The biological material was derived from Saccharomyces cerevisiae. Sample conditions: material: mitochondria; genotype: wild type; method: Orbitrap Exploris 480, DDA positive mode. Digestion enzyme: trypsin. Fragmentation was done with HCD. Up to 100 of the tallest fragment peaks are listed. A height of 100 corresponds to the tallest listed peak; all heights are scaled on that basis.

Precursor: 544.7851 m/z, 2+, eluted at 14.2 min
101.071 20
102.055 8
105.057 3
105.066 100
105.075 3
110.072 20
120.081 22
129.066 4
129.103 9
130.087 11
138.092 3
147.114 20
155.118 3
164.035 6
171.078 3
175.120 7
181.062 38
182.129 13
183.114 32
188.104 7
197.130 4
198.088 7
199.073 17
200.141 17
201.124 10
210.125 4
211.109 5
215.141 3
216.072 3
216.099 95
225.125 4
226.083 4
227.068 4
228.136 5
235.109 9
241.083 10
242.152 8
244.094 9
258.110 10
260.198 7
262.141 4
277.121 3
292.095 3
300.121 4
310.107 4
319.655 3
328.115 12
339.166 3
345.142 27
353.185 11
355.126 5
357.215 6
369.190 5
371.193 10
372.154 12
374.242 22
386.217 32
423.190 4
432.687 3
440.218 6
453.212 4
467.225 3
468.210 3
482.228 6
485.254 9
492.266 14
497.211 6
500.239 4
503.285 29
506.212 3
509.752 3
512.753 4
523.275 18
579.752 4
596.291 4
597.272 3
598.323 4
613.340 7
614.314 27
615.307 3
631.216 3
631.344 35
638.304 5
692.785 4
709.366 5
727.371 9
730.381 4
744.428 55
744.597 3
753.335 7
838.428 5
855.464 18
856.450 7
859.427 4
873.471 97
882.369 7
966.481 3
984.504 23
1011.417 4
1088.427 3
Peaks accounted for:
101.071,imm Q
102.055,imm E
129.103,y(1)-18
130.087,y(1)-17
147.114,y(1)
188.104,a(2)
198.088,b(2)-18
199.073,b(2)-17
200.141,internal-NI-28
216.099,b(2)
226.083,internal-EN-18
228.136,internal-NI
242.152,internal-LQ
244.094,internal-EN
258.110,internal-QE
260.198,y(2)
328.115,b(3)-17
345.142,b(3)
353.185,internal-QEL-18
357.215,y(3)-17
371.193,internal-QEL
372.154,internal-QEN
374.242,y(3)
440.218,b(4)-18
492.266,y(8)-18(2+)
500.239,internal-ELQE
503.285,y(4)
614.314,y(5)-17
631.344,y(5)
744.428,y(6)
855.464,y(7)-18
856.450,y(7)-17
873.471,y(7)
984.504,y(8)-17
Sequence: SQELQENIK, probability 99%
Modified residues: none
Formula: C45H77N13O18
Bond coverage: 7 of 8
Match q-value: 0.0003
Order taken from the database: S1-Q2